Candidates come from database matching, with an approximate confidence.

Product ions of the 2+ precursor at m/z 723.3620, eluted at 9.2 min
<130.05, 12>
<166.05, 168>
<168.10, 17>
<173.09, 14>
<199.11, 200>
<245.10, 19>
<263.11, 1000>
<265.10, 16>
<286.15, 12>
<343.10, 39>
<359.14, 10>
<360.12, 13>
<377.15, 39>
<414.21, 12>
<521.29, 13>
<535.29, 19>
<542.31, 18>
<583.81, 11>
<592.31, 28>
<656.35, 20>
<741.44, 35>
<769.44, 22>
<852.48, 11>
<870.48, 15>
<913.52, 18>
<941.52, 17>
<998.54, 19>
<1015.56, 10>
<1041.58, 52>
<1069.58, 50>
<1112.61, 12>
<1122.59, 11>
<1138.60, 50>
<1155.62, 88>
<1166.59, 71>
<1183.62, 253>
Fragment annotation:
mz,ion
166.05,y1
173.09,int(TA)
199.11,y2-64
245.10,y2-18
263.11,y2
286.15,b2
359.14,y3-18
360.12,y3-17
377.15,y3
414.21,b4
535.29,b11^2
542.31,b5
583.81,b12-17^2
592.31,b12^2
656.35,b6
741.44,a7
769.44,b7
852.48,b8-18
870.48,b8
913.52,a9
941.52,b9
998.54,b10
1041.58,a11
1069.58,b11
1155.62,a12
1166.59,b12-17
1183.62,b12
Call: REGAKNITAGANPM(+15.99)
Conf.: 0.99
Calculated mass: 1444.7093 Da
Precursor error: +0.1 ppm
Cleavages seen: 11 of 13
From protein: Chaperonin GroEL (groEL, A0A0K2G9S5)
Residues: 100-113
Observed mass: 1444.709 Da
Specificity: one end was not made by the enzyme

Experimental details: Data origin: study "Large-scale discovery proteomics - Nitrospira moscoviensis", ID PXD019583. The sample comes from Nitrospira moscoviensis. Recorded for this sample: strain: M-1; genome: NZ_CP011801.1; material: cells; medium: NOB mineral salts medium with nitrite; setting: membrane bioreactor, steady state; extract: membrane protein fraction (DDM solubilised). The proteins had been digested by chymotrypsin. Acquisition instrument: Q Exactive.